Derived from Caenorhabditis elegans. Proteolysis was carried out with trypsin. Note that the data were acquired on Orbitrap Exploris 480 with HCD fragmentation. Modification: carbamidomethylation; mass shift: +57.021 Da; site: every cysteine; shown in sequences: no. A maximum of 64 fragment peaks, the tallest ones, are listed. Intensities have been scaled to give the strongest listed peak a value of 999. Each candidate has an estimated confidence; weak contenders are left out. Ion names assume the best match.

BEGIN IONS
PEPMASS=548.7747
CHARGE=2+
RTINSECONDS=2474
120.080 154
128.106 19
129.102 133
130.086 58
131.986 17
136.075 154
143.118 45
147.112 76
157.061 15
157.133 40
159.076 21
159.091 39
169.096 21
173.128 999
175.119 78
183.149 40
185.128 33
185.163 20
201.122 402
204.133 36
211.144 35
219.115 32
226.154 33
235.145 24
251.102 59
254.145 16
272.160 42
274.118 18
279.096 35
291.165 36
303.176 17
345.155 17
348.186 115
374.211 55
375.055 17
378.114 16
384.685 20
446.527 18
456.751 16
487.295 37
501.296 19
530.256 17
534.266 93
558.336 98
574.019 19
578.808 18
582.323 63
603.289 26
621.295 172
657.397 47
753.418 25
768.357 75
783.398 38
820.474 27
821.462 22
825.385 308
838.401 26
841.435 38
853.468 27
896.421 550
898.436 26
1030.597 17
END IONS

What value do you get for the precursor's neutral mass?
The m/z less the proton mass (1.00728), all multiplied by 2, is 1095.535 Da.

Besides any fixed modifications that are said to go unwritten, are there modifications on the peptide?
No modification to report.

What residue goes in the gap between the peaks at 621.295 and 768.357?
The gap comes to 147.062. The residue that fits is phenylalanine (F), residue mass 147.068.

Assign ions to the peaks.
173.128 (a2+) | 896.421 (y9+) | 201.122 (b2+) | 825.385 (y8+) | 621.295 (y6+) | 120.080 (Imm-F) | 129.102 (y1-H2O+) | 348.186 (y4+) | 534.266 (y5+) | 147.112 (y1+) | 768.357 (y7+) | 130.086 (y1-NH3+) | 272.160 (b3+) | 157.133 (internal LA-CO) | 159.091 (Imm-W) | 291.165 (y3+) | 185.128 (internal LA) | 603.289 (y6-H2O+) | 384.685 (y7++) | 274.118 (internal SW)

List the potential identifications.
* SLAGFSWGGSK | almost certain

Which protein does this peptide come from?
Prostaglandin E synthase 2 (pges-2, Q21925), residues 13 to 23.

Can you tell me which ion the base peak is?
m/z 173.128 = a2+; the first 2 residues (SL), charge 1+, minus CO.

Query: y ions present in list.
y1, y3, y4, y5, y6, y7, y8 and y9.